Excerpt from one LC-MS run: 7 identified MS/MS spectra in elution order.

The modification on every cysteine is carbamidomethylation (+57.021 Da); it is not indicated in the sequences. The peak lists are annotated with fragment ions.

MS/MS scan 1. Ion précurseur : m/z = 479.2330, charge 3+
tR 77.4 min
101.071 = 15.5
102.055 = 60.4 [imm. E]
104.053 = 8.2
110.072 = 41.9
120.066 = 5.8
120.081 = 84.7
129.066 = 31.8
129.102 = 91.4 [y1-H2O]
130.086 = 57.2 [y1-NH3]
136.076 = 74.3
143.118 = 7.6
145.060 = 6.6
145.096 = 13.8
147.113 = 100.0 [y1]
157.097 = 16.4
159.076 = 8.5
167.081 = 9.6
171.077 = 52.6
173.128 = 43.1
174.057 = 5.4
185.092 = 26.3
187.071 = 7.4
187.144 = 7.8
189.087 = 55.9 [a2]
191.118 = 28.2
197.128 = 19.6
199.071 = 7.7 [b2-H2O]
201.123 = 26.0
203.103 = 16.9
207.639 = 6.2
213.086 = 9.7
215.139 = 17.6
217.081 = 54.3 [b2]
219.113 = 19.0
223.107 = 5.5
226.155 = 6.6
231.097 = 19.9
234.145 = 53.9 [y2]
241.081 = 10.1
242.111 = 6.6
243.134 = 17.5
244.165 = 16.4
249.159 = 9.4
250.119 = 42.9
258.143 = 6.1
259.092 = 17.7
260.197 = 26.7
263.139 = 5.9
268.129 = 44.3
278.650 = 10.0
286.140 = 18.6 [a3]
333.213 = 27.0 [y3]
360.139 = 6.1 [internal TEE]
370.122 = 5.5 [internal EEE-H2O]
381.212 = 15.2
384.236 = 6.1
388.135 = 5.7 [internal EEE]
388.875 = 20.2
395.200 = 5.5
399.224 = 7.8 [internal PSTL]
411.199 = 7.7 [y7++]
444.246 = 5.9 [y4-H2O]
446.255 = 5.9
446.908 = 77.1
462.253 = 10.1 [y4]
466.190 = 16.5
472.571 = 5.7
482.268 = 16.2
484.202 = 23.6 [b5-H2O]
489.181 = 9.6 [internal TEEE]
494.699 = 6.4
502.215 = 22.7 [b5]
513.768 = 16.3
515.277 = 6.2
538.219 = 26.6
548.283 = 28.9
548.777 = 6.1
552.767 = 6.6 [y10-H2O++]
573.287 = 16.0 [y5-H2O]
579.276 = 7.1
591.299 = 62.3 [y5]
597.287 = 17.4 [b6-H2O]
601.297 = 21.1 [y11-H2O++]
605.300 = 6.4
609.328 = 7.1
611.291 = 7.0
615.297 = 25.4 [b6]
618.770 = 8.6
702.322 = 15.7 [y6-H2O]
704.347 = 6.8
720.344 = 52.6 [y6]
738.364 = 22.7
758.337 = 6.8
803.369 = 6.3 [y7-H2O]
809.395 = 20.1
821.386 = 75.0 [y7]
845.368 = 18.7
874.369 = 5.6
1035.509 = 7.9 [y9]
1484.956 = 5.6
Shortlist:
1) TDPSTLTEEEVSK, probability 99%
Mods: none
Calculated mass: 1434.6726 Da

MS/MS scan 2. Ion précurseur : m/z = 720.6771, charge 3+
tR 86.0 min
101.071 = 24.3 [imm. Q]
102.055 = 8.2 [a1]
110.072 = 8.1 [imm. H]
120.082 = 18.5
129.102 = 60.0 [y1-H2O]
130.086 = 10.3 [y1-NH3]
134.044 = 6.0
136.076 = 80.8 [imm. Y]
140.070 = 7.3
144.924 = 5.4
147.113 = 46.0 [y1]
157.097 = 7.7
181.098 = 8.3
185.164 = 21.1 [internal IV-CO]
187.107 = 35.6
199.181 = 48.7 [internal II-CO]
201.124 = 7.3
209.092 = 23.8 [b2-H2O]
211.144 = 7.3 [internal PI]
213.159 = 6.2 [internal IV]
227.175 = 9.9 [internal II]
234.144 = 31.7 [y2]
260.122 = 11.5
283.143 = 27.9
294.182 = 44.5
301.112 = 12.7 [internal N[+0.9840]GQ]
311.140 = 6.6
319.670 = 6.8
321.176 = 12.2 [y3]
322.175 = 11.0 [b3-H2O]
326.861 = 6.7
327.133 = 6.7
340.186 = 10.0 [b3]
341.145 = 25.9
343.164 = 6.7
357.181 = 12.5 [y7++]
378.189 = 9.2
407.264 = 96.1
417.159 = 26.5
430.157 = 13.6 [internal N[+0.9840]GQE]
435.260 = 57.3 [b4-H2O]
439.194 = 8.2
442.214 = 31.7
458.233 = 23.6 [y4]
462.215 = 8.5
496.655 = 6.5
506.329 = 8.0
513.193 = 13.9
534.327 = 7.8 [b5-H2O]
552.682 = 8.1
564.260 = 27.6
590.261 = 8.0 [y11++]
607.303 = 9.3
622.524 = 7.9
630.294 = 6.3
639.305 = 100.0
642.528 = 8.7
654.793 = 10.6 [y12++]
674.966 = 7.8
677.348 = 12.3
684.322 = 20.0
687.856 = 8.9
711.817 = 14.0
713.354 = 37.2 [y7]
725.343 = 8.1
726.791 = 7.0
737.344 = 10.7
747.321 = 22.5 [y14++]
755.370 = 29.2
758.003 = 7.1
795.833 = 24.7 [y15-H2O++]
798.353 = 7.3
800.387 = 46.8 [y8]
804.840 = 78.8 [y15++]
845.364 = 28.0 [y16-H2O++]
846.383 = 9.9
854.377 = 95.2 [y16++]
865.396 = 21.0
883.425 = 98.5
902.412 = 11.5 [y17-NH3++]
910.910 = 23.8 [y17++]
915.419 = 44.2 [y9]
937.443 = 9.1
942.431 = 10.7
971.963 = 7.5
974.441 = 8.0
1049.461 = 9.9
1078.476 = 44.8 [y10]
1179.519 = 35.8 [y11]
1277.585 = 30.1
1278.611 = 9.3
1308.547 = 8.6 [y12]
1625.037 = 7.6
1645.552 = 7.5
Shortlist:
1) EPIIVN[+0.9840]GQETYDSPASHSSK, probability 98%
Mods: deamidation on N6
Calculated mass: 2159.0019 Da

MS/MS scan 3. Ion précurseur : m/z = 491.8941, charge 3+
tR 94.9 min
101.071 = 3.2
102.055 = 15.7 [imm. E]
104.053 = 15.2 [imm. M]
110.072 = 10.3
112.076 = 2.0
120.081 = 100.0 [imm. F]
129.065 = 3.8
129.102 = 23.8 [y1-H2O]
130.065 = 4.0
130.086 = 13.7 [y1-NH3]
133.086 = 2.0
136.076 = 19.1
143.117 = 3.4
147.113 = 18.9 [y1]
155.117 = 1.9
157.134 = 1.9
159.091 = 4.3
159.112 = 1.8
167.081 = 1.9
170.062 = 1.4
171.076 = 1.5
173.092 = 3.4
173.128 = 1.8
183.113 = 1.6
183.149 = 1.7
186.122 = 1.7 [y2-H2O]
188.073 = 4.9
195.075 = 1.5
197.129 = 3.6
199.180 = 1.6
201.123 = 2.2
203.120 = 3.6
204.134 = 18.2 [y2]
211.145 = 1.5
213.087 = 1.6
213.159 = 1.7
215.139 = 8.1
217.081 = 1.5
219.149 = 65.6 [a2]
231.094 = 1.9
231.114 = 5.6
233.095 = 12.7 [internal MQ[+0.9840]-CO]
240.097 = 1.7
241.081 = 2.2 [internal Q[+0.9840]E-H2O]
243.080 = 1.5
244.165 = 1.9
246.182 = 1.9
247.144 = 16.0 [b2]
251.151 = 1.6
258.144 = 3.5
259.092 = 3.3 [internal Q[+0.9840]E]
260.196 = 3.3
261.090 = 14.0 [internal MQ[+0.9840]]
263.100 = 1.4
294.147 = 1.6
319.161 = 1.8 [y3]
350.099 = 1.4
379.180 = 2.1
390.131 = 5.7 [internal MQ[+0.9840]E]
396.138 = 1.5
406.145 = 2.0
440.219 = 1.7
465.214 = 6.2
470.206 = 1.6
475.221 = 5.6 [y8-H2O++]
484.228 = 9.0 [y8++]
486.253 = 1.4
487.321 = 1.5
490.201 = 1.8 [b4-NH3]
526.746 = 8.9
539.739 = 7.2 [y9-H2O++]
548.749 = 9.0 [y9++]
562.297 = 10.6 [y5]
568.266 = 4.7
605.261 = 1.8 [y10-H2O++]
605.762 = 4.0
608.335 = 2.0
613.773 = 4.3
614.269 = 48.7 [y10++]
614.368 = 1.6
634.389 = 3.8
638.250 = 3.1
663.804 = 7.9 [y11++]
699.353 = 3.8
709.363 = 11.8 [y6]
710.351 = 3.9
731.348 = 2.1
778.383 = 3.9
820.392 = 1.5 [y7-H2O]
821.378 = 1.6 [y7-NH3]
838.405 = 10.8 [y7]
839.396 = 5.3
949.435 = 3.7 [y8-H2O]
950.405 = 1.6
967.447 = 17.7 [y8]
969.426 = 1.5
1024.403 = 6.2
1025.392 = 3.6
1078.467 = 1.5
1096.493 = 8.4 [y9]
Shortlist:
1) FVMQ[+0.9840]EEFSRDGK, probability 99%
Mods: deamidation on Q4
Calculated mass: 1472.6606 Da

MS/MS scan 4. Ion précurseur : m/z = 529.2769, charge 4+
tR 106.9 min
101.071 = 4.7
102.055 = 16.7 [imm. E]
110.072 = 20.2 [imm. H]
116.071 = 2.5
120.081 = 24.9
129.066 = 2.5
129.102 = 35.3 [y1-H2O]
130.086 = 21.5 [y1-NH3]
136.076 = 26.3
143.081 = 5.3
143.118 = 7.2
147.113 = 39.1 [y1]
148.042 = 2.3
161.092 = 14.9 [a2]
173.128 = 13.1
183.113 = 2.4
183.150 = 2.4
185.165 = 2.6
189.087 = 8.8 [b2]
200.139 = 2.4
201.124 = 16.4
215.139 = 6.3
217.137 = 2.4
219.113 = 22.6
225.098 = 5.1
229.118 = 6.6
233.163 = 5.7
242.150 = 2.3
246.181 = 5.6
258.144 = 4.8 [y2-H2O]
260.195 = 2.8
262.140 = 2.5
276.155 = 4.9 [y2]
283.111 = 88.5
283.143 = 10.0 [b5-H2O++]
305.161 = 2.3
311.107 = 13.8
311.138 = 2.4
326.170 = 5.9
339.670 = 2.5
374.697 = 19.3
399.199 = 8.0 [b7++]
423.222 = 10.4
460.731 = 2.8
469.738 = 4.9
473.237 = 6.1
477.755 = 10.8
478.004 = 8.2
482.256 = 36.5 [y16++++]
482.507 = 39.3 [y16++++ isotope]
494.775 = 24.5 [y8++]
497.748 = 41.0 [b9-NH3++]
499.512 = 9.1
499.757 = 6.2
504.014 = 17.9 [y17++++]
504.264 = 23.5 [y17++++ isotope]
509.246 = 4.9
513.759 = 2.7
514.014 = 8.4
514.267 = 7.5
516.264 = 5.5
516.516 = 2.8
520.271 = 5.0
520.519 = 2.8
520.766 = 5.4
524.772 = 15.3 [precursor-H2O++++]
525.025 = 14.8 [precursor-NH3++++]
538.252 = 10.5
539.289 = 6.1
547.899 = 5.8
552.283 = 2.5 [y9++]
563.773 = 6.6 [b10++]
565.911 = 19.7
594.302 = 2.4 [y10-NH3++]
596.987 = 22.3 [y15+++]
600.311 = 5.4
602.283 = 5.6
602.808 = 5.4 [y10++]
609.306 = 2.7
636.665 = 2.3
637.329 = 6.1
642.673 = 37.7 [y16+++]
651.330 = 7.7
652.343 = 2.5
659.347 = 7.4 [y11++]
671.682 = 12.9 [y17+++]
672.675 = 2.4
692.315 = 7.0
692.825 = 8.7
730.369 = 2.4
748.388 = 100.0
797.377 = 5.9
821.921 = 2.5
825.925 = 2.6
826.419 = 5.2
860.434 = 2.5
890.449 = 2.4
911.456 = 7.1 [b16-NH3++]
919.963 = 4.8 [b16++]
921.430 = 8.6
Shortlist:
1) TSHTRVDITDLIRESNEK, probability 99%
Mods: none
Calculated mass: 2113.0764 Da

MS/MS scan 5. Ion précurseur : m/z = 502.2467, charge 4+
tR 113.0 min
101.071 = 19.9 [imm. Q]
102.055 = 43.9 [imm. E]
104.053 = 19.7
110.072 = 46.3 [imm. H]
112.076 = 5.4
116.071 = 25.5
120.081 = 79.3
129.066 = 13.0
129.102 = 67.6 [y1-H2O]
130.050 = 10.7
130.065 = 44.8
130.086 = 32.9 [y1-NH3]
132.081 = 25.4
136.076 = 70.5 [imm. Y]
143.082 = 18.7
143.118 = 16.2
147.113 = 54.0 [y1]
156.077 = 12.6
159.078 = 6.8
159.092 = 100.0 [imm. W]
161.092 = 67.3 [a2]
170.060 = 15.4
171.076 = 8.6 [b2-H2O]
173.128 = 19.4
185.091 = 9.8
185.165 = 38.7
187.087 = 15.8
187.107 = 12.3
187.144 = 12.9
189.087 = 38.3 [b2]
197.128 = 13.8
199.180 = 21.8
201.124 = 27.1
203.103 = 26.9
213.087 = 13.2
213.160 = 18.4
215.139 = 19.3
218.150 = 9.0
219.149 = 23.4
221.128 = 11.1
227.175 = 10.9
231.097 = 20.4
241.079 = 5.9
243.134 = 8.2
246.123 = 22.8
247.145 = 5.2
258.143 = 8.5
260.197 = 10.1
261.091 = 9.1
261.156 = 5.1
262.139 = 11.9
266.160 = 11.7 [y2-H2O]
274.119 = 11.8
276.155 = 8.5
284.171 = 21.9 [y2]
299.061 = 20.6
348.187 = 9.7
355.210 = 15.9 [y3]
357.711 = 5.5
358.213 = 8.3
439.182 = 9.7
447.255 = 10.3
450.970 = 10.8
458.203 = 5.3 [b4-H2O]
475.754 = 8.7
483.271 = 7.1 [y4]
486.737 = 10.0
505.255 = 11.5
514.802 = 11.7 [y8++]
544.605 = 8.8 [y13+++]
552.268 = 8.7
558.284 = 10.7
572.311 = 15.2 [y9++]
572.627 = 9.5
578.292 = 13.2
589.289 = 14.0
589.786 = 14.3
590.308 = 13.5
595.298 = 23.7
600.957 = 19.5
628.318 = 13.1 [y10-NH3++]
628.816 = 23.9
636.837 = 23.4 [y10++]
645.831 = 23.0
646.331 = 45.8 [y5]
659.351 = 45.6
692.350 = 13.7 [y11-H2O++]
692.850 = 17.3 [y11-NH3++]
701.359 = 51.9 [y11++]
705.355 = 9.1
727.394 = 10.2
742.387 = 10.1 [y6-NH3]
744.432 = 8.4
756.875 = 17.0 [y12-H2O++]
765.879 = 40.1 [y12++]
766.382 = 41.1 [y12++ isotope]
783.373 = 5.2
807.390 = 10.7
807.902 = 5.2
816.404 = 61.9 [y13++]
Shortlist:
1) TSWTEEEDRIIYQAHK, probability 99%
Mods: none
Calculated mass: 2004.9541 Da

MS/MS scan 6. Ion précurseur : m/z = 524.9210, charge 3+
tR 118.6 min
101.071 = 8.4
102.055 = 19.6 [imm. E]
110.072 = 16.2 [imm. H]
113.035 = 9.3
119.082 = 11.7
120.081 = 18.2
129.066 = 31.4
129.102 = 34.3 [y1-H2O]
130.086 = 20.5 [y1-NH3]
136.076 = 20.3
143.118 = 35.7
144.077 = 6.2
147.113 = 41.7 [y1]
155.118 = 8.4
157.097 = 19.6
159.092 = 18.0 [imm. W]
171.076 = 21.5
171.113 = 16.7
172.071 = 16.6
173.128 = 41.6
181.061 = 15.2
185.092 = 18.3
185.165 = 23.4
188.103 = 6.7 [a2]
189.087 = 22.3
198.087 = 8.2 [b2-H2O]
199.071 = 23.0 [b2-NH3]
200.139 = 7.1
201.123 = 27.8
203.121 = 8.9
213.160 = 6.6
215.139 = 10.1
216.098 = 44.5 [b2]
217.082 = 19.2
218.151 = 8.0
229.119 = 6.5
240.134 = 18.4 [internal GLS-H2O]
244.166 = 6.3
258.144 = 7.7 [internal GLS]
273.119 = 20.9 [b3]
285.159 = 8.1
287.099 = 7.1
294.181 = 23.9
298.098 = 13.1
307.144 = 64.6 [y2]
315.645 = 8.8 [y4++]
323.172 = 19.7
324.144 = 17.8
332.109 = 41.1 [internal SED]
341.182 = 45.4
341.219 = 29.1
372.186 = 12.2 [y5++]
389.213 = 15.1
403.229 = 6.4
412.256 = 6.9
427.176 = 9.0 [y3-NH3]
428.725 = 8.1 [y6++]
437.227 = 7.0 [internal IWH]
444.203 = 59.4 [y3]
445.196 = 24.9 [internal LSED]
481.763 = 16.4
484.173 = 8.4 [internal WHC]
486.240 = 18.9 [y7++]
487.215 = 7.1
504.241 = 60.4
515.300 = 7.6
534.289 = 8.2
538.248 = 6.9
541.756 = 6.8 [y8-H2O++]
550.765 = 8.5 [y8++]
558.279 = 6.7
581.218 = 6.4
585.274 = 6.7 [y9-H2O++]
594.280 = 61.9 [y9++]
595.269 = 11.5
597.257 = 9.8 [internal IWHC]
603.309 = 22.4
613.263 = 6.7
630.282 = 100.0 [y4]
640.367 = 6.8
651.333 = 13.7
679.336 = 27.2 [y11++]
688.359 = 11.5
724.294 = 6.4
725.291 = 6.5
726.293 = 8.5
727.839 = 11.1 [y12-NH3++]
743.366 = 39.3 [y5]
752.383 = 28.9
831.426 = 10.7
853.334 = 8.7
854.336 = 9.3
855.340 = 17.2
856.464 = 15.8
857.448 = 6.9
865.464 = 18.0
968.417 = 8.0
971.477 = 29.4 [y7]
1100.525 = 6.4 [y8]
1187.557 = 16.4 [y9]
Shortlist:
1) TNGLSEDLIWHCK, probability 99%
Mods: only the fixed ones
Calculated mass: 1571.7402 Da

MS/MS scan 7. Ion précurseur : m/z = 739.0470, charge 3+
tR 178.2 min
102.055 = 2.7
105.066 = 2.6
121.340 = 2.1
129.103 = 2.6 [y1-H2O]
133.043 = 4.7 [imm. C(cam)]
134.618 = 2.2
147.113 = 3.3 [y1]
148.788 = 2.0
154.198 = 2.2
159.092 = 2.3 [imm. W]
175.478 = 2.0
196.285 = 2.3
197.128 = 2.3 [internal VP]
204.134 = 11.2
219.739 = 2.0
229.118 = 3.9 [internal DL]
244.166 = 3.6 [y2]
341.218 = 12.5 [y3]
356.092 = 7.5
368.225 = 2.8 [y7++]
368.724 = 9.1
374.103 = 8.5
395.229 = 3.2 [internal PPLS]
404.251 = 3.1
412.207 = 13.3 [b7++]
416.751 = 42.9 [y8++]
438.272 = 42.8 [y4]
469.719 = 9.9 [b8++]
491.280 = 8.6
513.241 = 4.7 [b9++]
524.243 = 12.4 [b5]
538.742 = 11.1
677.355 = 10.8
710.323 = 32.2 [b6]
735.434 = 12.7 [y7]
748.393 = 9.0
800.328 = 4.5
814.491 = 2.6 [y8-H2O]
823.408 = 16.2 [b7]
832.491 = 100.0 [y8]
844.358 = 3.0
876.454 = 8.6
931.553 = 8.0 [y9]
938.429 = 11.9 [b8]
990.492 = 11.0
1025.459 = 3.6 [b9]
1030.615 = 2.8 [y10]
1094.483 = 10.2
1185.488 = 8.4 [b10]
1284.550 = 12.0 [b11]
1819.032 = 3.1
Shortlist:
1) HGTDLWLDSCVVPPLSPPPK, probability 99%
Mods: only the fixed ones
Calculated mass: 2214.1143 Da

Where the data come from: The origin of the sample is Homo sapiens. The sample: material: colorectal tissue, microdissected cells (FFPE); clinical group: adenoma. The protease used was trypsin. Fragmentation method: HCD.